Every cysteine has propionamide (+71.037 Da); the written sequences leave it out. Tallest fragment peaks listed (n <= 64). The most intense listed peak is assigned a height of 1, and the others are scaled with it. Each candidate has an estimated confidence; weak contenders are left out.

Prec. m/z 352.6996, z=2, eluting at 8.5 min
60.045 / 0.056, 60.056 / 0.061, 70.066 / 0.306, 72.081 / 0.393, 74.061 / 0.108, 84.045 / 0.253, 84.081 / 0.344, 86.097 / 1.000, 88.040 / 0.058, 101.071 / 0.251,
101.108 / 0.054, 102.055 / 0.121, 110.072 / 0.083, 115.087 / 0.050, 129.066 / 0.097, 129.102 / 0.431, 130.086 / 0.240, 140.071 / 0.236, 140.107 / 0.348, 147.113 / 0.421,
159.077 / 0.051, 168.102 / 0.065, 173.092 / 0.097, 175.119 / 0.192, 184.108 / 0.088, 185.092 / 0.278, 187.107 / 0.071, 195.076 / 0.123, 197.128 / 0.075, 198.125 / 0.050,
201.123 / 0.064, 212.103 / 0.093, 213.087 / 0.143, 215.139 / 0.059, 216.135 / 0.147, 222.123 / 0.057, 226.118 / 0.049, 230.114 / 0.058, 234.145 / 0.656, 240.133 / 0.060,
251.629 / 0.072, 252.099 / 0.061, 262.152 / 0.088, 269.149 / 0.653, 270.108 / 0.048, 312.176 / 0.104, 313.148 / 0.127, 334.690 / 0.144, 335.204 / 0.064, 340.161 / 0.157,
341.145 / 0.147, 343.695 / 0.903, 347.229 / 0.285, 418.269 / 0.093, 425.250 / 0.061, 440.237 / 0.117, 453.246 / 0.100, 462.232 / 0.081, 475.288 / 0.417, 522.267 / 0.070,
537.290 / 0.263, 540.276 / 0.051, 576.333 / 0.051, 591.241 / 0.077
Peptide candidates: {"QTGALSK": 0.99}
Molecular formula: C29H53N9O11 | Calculated mass: 703.3865 Da | Precursor mass error: -2.6 ppm | Share of listed intensity explained: 58% | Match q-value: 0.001 | Protein's organism: Bos taurus | Observed mass: 703.385 Da | Order not fixed by the main ion series: none
Peak identities: 86.097 (immonium L/I); 343.695 (p-H2O++); 234.145 (y2+); 129.102 (y1-H2O+); 147.113 (y1+); 475.288 (y5+); 84.081 (immonium K-NH3); 347.229 (y3+); 84.045 (immonium Q-NH3); 101.071 (a1+); 130.086 (y1-NH3+); 340.161 (b4-H2O+); 216.135 (y2-H2O+); 341.145 (b4-NH3+); 213.087 (b2-NH3+); 74.061 (immonium T); 453.246 (b5-H2O+); 129.066 (GA internal); 212.103 (b2-H2O+); 418.269 (y4+); 201.123 (y4-NH3++); 230.114 (b2+); 60.045 (immonium S); 101.108 (immonium K); 540.276 (b6-H2O+); 576.333 (y6+); 159.077 (TG internal); 270.108 (b3-NH3+)

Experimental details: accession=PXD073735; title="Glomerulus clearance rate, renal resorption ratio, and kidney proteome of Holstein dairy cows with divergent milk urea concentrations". The sample derives from Bos taurus. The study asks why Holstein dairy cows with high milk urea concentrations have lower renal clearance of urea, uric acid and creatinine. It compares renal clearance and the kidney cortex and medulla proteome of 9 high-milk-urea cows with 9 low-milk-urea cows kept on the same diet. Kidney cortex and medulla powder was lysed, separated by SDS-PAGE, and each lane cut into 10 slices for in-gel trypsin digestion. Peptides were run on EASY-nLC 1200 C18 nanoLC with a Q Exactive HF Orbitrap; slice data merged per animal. Recorded for this sample: strain: German Holstein; material: kidney cortex and medulla; medium: total mixed ration, 15% crude protein. Proteins were digested with trypsin. MS/MS acquired on Q Exactive HF.